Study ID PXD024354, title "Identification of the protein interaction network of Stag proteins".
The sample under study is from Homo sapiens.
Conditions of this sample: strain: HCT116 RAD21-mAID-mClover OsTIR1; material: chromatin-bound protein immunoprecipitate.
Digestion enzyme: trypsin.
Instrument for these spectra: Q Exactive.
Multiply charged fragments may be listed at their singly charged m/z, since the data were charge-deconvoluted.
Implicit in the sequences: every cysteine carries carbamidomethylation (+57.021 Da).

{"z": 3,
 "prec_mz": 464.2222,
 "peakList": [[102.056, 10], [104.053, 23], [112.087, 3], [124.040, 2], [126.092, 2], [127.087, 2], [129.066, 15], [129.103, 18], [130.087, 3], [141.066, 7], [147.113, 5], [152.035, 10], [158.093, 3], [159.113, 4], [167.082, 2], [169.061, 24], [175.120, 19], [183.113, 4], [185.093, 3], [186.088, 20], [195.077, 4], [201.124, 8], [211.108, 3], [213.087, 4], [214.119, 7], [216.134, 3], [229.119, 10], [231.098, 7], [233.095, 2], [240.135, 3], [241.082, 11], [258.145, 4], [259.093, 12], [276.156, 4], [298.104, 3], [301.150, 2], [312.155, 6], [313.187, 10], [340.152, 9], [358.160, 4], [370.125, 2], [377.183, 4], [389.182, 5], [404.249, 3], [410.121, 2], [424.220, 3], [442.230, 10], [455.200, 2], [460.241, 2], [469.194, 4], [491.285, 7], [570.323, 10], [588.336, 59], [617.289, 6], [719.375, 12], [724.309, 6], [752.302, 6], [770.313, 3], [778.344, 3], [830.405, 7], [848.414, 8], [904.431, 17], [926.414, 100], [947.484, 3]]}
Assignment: GQEEVEMPSKEK (secure)
Elemental formula: C57H95N15O23S
Theoretical neutral mass: 1389.6446 Da
Share of listed intensity explained: 45%
From protein: Protein RRP5 homolog (PDCD11, Q14690)
Protein's organism: Homo sapiens
Precursor neutral mass: 1389.645 Da
Order not shown by the fragments: G1-Q2
What each peak is:
m/z 588.336: y5
m/z 169.061: b2-NH3
m/z 104.053: imm M
m/z 186.088: b2
m/z 129.103: y1-H2O
m/z 719.375: y6
m/z 313.187: PSK internal
m/z 102.056: imm E
m/z 442.230: PSKE internal
m/z 570.323: y5-H2O
m/z 340.152: EEV-H2O internal
m/z 848.414: y7
m/z 830.405: y7-H2O
m/z 491.285: y4
m/z 147.113: y1
m/z 358.160: EEV internal
m/z 258.145: y2-H2O
m/z 276.156: y2
m/z 130.087: y1-NH3
m/z 947.484: y8
m/z 404.249: y3
m/z 298.104: b3-NH3
m/z 158.093: a2